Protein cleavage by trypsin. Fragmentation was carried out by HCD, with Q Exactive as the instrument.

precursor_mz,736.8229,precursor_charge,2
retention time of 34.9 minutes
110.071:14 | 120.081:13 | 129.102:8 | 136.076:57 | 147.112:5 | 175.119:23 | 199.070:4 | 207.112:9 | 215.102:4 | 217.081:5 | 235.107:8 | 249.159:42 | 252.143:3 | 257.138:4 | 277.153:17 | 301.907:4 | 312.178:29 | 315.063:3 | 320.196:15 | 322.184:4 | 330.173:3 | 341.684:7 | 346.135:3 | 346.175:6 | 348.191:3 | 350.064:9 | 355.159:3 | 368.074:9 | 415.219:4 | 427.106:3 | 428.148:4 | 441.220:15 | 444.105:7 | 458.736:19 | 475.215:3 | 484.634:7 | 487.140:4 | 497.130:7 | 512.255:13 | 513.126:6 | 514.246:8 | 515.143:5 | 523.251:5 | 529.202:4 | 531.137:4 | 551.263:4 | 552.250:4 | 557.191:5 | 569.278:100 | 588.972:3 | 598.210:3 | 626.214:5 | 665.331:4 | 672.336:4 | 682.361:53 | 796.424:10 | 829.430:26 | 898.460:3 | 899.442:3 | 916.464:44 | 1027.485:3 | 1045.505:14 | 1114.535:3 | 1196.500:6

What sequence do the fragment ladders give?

The precursor sits at m/z 736.8229 with charge 2+, so the neutral mass is 1471.631 Da.

y series, read from the C-terminus, starting from water plus a proton (19.018):
y1 175.119: +156.101 = R
y2 312.178: +137.059 = H
y3 441.220: +129.042 = E
y4 512.255: +71.035 = A
y5 569.278: +57.023 = G
y6 682.361: +113.083 = L/I
y7 829.430: +147.069 = F
y8 916.464: +87.034 = S
y9 1045.505: +129.041 = E
y10 1196.500: +150.995 = C(+47.98)
Beyond the last y ion, up to the whole peptide (MH+): 276.14 = a gap consistent with L/I + Y

From a start of one proton (1.007), the b ions read from the N-terminal end:
b2 277.153: +276.146 = a gap consistent with L/I + Y
b3 428.148: +150.995 = C(+47.98)
b4 557.191: +129.043 = E

Together the steps give <276.146>C(triox)ESFLGAEHR, with each open stretch written as its mass. L is written for L/I.

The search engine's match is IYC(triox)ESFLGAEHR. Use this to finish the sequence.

Gap 276.146 -> IY (276.147)
Calculated mass 1471.640 Da; observed 1471.631 Da.

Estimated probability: 0.90
Identified fragments: y5 at 569.28, imm Y at 136.08, y6 at 682.36, y8 at 916.46, a2 at 249.16, y2 at 312.18, y7 at 829.43, y1 at 175.12, y8²⁺ at 458.74, b2 at 277.15, y3 at 441.22, imm H at 110.07, y9 at 1045.51, y4 at 512.26, imm F at 120.08, internal-C(triox)ES at 368.07, internal-SF-CO at 207.11, internal-C(triox)ES-H2O at 350.06, internal-SF at 235.11, y9-H2O²⁺ at 514.25, internal-YC(triox)E at 444.11, y6²⁺ at 341.68, y10 at 1196.50, y9²⁺ at 523.25, internal-ES at 217.08, b5-H2O at 626.21, b4 at 557.19, internal-C(triox)ESF at 515.14, y7²⁺ at 415.22, y5-H2O at 551.26, b3 at 428.15, internal-ES-H2O at 199.07, internal-YC(triox)ES at 531.14, y6-NH3 at 665.33, y5-NH3 at 552.25, y8-H2O at 898.46, y9-H2O at 1027.49, internal-SFL at 348.19, y8-NH3 at 899.44, internal-YC(triox) at 315.06